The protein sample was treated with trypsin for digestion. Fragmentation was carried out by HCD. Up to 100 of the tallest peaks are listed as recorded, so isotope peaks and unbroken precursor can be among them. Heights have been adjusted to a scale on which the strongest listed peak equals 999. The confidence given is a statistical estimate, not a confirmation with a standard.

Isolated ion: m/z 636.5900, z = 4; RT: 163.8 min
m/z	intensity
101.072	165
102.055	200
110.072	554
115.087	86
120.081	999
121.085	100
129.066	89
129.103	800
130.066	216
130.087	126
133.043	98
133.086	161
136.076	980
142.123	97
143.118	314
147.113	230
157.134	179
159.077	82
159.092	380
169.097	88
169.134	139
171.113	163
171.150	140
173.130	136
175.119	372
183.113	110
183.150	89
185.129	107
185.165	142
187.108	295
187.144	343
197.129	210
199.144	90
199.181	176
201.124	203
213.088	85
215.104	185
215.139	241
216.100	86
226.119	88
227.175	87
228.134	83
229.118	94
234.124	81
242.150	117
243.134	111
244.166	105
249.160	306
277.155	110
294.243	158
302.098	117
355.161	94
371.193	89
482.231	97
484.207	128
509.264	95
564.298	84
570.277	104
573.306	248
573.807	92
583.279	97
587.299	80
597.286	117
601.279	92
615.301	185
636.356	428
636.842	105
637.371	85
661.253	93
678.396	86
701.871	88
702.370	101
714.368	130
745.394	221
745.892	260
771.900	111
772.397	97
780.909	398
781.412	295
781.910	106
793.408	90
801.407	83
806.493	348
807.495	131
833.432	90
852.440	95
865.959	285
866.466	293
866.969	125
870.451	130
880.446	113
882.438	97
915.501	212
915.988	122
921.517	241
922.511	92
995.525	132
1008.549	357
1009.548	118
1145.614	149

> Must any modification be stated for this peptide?
Yes. The peptide carries the following: deamidation on N18.

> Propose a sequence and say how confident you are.
* ITEGDVVVGIASSGLHSN(+0.98)GFSLVRK, probability 99%

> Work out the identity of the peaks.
[(102.06, "E immonium"), (110.07, "H immonium"), (120.08, "F immonium"), (121.09, "F immonium isotope"), (129.10, "y_1-H2O"), (130.09, "y_1-NH3"), (147.11, "y_1"), (187.14, "a_2"), (197.13, "b_2-H2O"), (215.14, "b_2"), (242.15, "int GIA"), (302.10, "int EGD"), (371.19, "int GDVV"), (564.30, "y_10-H2O 2+"), (573.31, "y_10 2+"), (573.81, "y_10 2+ isotope"), (597.29, "b_6-H2O"), (615.30, "b_6"), (701.87, "y_13 2+"), (702.37, "y_13 2+ isotope"), (714.37, "b_7"), (745.39, "y_14 2+"), (745.89, "y_14 2+ isotope"), (771.90, "y_15-H2O 2+"), (772.40, "y_15-H2O 2+ isotope"), (780.91, "y_15 2+"), (781.41, "y_15 2+ isotope"), (781.91, "y_15 2+ 2nd isotope"), (806.49, "y_7"), (807.50, "y_7 isotope"), (852.44, "b_9-H2O"), (865.96, "y_17 2+"), (866.47, "y_17 2+ isotope"), (866.97, "y_17 2+ 2nd isotope"), (870.45, "b_9"), (915.50, "y_18 2+"), (921.52, "y_8"), (1008.55, "y_9"), (1009.55, "y_9 isotope"), (1145.61, "y_10")]